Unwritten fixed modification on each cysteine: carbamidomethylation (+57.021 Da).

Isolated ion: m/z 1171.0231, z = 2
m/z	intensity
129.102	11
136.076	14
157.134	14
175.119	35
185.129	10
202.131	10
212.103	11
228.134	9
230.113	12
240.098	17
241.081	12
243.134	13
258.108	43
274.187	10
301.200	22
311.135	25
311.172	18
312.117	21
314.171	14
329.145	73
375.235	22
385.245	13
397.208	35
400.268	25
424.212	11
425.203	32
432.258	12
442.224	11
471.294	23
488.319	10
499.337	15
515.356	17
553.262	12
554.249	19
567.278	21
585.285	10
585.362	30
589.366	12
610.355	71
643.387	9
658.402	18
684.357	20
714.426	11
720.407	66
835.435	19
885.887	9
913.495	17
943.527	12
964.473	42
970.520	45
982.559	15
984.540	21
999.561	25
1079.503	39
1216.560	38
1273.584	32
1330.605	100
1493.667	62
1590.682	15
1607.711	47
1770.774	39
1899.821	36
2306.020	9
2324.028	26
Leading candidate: QEAIEYNYGGHDEDMTLTVR
How sure: 99%
Competing matches: n/a
Formula: C99H149N27O37S; Calculated mass: 2340.0328 Da; Explained intensity: 63%; Backbone bonds with an ion: 18 of 19; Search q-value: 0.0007; Protein match: Ubiquitin carboxyl-terminal hydrolase 7 (LOC126912510, A0A9R0F3U9); Protein positions: 544-563; Precursor neutral mass: 2340.032 Da; Residues the ladder does not order: Q1-E2
Peak labels:
- 175.119: y1
- 274.187: y2
- 375.235: y3
- 488.319: y4
- 589.366: y5
- 720.407: y6
- 835.435: y7
- 964.473: y8
- 1079.503: y9
- 1216.560: y10
- 1273.584: y11
- 1330.605: y12
- 1493.667: y13
- 1607.711: y14
- 1770.774: y15
- 885.887: y15(2+)
- 1899.821: y16
- 258.108: b2
- 329.145: b3
- 471.294: y4-17
- 1590.682: y14-17
- 240.098: b2-18
- 241.081: b2-17
- 311.135: b3-18
- 312.117: b3-17
- 425.203: b4-17
- 553.262: b5-18
- 554.249: b5-17
- 230.113: a2
- 157.134: internal AI-28
- 185.129: internal AI
- 243.134: internal IE
- 314.171: internal EAI
- 136.076: Y immonium

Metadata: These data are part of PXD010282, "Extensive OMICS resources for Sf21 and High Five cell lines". Species listed for the study: Spodoptera frugiperda and Trichoplusia ni. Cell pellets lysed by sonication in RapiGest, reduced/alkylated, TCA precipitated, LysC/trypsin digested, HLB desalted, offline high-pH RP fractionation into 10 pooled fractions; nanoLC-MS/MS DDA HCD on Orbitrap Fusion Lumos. Recorded for this sample: strain: Sf21; material: cells; extract: tryptic peptides, high pH reversed-phase prefractionated; method: MaxQuant Andromeda peak list, HCD FTMS. Digestion of the proteins employed trypsin. Peaks come from MaxQuant's processed lists, in which most multiply charged fragments are given as 1+.